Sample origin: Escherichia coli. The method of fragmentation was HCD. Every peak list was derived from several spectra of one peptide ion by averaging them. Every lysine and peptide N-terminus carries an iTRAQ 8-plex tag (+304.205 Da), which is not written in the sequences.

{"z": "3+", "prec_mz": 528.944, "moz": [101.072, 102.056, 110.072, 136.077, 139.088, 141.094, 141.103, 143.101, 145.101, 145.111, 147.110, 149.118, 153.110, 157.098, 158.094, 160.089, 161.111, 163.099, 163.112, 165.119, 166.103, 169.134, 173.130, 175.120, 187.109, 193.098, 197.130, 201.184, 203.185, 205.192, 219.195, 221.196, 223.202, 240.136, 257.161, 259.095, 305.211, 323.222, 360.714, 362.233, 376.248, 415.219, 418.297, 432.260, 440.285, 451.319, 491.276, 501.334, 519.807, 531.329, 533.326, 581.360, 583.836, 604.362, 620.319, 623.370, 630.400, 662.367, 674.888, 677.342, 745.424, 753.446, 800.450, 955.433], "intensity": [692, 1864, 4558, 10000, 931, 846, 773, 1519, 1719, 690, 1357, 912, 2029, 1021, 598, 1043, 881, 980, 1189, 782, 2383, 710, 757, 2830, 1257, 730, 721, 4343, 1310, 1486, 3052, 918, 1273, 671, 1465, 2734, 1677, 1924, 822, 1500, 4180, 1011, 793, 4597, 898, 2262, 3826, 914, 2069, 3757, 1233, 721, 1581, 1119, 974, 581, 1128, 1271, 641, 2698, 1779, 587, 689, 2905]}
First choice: ADEGYDVVGTVR, probability 0.99
Modified residues: only the fixed ones
Chemical formula: C61[13C]7H109N18[15N]O24
Calculated monoisotopic mass: 1583.8098 Da
Share of listed intensity explained: 41%
Protein: Undecaprenyl-phosphate 4-deoxy-4-formamido-L-arabinose transferase (arnC, P77757)
Protein positions: 117-128
Species: Escherichia coli
Fragment annotation:
175.12 y1+
432.26 y4+
531.33 y5+
630.40 y6+
745.42 y7+
376.25 b1+
491.28 b2+
620.32 b3+
677.34 b4+
955.43 b6+
158.09 y1-NH3+
257.16 y2-NH3+
102.06 immonium E
136.08 immonium Y
305.21 intact tag